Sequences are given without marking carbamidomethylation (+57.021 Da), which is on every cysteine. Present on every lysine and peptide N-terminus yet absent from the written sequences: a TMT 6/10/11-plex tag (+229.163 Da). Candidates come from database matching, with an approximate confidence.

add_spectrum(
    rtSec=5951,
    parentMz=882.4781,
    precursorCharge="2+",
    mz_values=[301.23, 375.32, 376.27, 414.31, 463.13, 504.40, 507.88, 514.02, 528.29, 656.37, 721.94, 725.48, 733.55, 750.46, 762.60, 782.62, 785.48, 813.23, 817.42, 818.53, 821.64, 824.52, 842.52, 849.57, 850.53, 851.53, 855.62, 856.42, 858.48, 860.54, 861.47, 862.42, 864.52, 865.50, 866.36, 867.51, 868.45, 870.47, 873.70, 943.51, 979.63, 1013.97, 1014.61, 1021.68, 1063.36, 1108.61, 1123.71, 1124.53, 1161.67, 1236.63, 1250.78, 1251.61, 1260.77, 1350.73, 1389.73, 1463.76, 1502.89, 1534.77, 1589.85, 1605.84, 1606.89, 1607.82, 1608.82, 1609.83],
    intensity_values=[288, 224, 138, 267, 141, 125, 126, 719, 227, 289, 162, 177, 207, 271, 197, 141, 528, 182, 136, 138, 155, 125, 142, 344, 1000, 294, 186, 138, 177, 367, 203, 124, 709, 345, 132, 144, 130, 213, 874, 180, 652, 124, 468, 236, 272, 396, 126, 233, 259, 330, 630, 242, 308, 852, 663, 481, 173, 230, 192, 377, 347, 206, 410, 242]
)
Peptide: AINQQ[Deamidated]TGAFVEISR
Certainty: secure, 99%
Chemical formula: C74[13C]4H127N20[15N]O25; Precursor mass error: -0.0 ppm; Matched intensity: 44%; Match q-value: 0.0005; Species: Homo sapiens; Neutral mass: 1762.942 Da; Order taken from the database: T6-G7
Assigned peaks: 301.23 -> b1, 375.32 -> y3, 414.31 -> b2, 504.40 -> y4, 528.29 -> b3, 656.37 -> b4, 750.46 -> y6, 785.48 -> b5, 821.64 -> y7, 858.48 -> a6, 873.70 -> precursor-H2O++, 943.51 -> b7, 979.63 -> y9, 1014.61 -> b8, 1108.61 -> y10, 1161.67 -> b9, 1236.63 -> y11, 1260.77 -> b10, 1350.73 -> y12, 1389.73 -> b11, 1463.76 -> y13, 1502.89 -> b12, 1589.85 -> b13

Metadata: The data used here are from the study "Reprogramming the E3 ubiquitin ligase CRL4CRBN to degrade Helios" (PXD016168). The sample is from Homo sapiens. Recorded for this sample: run type: fraction series; strain: Jurkat; material: cells; health: T-cell acute lymphoblastic leukemia cell line; time: 4 hours; tmt channels: vehicle (DMSO) x3, ALV1 1 µM, ALV2 1 µM; fraction: 24. Protease for the digest: trypsin. Instrument = Orbitrap Fusion Lumos; fragmentation = CID. Expect fragment mass errors of up to 0.5 m/z.